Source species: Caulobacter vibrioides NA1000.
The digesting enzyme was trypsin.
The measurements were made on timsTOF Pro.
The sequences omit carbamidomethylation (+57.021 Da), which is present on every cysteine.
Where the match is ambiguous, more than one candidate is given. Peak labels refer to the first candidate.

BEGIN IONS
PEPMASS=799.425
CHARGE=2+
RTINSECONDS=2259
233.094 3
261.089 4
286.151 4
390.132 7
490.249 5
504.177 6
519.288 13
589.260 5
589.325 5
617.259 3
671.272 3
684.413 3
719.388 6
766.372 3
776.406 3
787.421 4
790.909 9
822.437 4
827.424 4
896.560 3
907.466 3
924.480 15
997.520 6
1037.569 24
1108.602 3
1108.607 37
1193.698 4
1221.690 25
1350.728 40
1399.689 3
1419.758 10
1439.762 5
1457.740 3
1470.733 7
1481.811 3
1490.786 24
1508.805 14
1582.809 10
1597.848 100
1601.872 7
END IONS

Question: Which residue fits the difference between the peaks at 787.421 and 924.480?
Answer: The gap comes to 137.059. The residue that fits is histidine (H), residue mass 137.059.

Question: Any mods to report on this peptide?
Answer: The answer is no.

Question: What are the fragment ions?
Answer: 286.151 b2+ | 490.249 y5+ | 519.288 b8++ | 589.325 b4+ | 719.388 b12++ | 787.421 b6+ | 790.909 p-NH3++ | 907.466 b7-NH3+ | 924.480 b7+ | 1037.569 b8+ | 1108.607 b9+ | 1193.698 a10+ | 1221.690 b10+ | 1350.728 b11+ | 1419.758 b12-H2O+ | 1490.786 b13-H2O+ | 1508.805 b13+ | 1597.848 p+

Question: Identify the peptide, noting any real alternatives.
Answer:
#1 WVFRPTHLALESAA (99%)

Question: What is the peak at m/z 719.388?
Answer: The peak at m/z 719.388 comes from b12++, that is, the first 12 residues (WVFRPTHLALES), charge 2+.

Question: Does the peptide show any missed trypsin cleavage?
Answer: The peptide contains none.